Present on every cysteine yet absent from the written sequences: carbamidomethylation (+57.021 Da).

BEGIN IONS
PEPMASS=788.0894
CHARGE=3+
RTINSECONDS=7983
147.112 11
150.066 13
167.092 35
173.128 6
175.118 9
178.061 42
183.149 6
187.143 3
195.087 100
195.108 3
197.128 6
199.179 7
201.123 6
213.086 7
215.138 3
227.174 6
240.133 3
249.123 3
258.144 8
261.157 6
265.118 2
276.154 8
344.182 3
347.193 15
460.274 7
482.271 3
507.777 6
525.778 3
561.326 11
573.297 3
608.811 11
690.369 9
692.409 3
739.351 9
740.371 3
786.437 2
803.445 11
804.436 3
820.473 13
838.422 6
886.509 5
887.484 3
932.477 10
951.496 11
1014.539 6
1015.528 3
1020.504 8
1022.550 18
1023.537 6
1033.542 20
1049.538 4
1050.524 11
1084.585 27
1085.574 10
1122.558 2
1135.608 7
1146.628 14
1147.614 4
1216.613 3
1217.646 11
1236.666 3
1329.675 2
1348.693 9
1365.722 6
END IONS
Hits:
* GHPDRLPLQMALTELETLAEK, probability 0.99
Chemical formula: C103H172N28O33S | From protein: Rho guanine nucleotide exchange factor 10 (ARHGEF10, O15013) | Residues: 584-604 | Organism: Homo sapiens | Precursor neutral mass: 2361.246 Da
Fragment annotation: y1 at 147.112 | a2 at 167.092 | LT-CO internal at 187.143 | b2 at 195.087 | LT-H2O internal at 197.128 | PD internal at 213.086 | LT internal at 215.138 | y2-H2O at 258.144 | y2 at 276.154 | LTE internal at 344.182 | y3 at 347.193 | y4 at 460.274 | PDRL internal at 482.271 | b9++ at 507.777 | y5 at 561.326 | b10++ at 573.297 | b11++ at 608.811 | y6 at 690.369 | PDRLPL internal at 692.409 | y7-NH3 at 786.437 | y7 at 803.445 | y8 at 932.477 | b9 at 1014.539 | y9-H2O at 1015.528 | y9 at 1033.542 | y19++ at 1084.585 | y10 at 1146.628 | b11 at 1216.613 | y11 at 1217.646 | y12 at 1348.693

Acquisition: Organism of origin: Homo sapiens. The study asks how loss of the E3 ubiquitin ligase TRAF7, mutated in meningioma, rewires the proteome of primary meningeal cells. These shotgun proteome runs likely compare TRAF7 knockdown (shTRAF7) with GFP control knockdown (shGFP), in triplicate. Recorded for this sample: material: primary meningeal cells; extract: tryptic digest, total proteome. Enzyme: trypsin. Data were collected on Q Exactive HF.